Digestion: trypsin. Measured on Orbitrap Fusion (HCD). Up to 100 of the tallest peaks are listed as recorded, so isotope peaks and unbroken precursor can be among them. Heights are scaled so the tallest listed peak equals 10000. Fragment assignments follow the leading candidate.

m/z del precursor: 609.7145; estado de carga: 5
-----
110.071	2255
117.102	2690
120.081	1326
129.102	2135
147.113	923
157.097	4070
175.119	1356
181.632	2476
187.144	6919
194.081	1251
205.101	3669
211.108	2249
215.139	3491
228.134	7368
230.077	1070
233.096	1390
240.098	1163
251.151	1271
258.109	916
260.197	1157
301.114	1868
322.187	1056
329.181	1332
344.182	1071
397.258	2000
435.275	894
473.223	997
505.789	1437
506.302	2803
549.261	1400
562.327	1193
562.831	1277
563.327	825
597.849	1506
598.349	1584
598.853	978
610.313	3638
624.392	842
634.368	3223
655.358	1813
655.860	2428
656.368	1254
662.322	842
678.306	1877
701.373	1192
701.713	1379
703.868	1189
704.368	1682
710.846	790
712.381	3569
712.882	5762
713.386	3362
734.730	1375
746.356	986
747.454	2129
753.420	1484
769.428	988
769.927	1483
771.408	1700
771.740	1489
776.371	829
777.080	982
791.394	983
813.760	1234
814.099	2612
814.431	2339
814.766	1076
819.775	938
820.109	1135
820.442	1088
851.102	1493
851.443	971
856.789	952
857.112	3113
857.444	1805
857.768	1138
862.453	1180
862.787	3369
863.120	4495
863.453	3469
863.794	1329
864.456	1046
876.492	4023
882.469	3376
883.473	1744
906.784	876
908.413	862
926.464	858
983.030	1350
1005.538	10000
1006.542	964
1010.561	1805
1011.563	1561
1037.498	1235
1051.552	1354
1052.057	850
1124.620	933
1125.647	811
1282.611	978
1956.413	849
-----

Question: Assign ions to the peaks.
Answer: 147.113 = y1; 260.197 = y2; 397.258 = y3; 753.420 = y6; 882.469 = y7; 1010.561 = y8; 505.789 = y8^2+; 562.327 = y9^2+; 597.849 = y10^2+; 655.358 = y11^2+; 712.381 = y12^2+; 862.453 = y22^3+; 228.134 = b2; 329.181 = b3; 129.102 = y1-H2O; 703.868 = y12-NH3^2+; 211.108 = b2-NH3; 746.356 = b13-NH3^2+; 301.114 = internal-NDA; 110.071 = imm. H; 562.831 = y9^2+ M+1; 598.349 = y10^2+ M+1; 598.853 = y10^2+ M+2; 655.860 = y11^2+ M+1; 704.368 = y12-NH3^2+ M+1; 712.882 = y12^2+ M+1; 713.386 = y12^2+ M+2; 862.787 = y22^3+ M+1; 863.120 = y22^3+ M+2; 863.453 = y22^3+ M+3; 883.473 = y7 M+1; 1011.563 = y8 M+1

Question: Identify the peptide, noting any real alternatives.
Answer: VQTMEQQVHLQDALNDALKEEVQHLK, probability 99%
Likely interfering peptide: TLEEIQALFR (2+), giving 175.119 = y1; 215.139 = b2; 322.187 = y2; 344.182 = b3; 473.223 = b4; 634.368 = y5; 747.454 = y6; 876.492 = y7; 1005.538 = y8